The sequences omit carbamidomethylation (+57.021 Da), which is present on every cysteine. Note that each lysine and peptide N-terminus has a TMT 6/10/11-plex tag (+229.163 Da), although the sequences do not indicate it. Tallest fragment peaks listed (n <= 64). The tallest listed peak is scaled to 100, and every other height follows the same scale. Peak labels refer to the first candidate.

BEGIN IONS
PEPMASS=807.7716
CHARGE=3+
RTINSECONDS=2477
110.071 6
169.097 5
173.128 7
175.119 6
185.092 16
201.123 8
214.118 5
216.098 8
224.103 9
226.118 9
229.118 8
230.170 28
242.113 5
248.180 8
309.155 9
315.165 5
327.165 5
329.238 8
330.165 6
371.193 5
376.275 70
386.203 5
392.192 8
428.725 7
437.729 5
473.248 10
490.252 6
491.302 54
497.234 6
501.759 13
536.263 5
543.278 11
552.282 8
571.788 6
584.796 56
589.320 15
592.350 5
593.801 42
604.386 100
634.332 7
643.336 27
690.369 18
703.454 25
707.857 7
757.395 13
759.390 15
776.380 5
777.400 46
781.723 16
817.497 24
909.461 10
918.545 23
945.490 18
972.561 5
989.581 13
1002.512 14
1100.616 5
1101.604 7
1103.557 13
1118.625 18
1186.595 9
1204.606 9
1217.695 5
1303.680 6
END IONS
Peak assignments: {"376.275": "y1", "491.302": "y2", "604.386": "y3", "703.454": "y4", "817.497": "y5", "918.545": "y6", "989.581": "y7", "1118.625": "y8", "1217.695": "y9", "490.252": "b2", "589.320": "b3", "690.369": "b4", "777.400": "b5", "945.490": "b7", "1002.512": "b8", "1103.557": "b9", "1204.606": "b10", "1303.680": "b11", "972.561": "y7-NH3", "1100.616": "y8-H2O", "1101.604": "y8-NH3", "759.390": "b5-H2O", "1186.595": "b10-H2O", "169.097": "internal PA", "173.128": "internal VT-CO", "185.092": "internal SP", "201.123": "internal VT", "214.118": "internal NV", "216.098": "internal TN", "226.118": "internal PAG", "229.118": "internal VE", "315.165": "internal TNV", "327.165": "internal PAGT", "330.165": "internal TVE", "386.203": "internal ATNV", "230.170": "cleaved tag"}
Putative peptide: EMVTSPAGTTVEATNVLDK
Probability correct: 0.99
Modifications: only the fixed ones
Monoisotopic mass: 2420.2874 Da
Share of listed intensity explained: 66%
Backbone bonds with an ion: 16 of 18
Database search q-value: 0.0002
From protein: Pyrroline-5-carboxylate reductase (proC, A0A6P1ZEE9)
Residues: 225-243
Organism: Oceanidesulfovibrio marinus
Precursor neutral mass: 2420.293 Da
Order not shown by the fragments: E1-M2, P6-A7

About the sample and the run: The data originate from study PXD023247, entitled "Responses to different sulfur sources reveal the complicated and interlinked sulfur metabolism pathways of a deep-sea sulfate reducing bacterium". This sample is of Oceanidesulfovibrio marinus origin. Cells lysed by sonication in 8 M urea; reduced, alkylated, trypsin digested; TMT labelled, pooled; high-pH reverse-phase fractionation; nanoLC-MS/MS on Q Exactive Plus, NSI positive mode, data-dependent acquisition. Sample details: run type: fraction series; strain: CS1; material: cells. Cleavage enzyme: trypsin. Instrument used: Q Exactive Plus. Fragmentation used: HCD.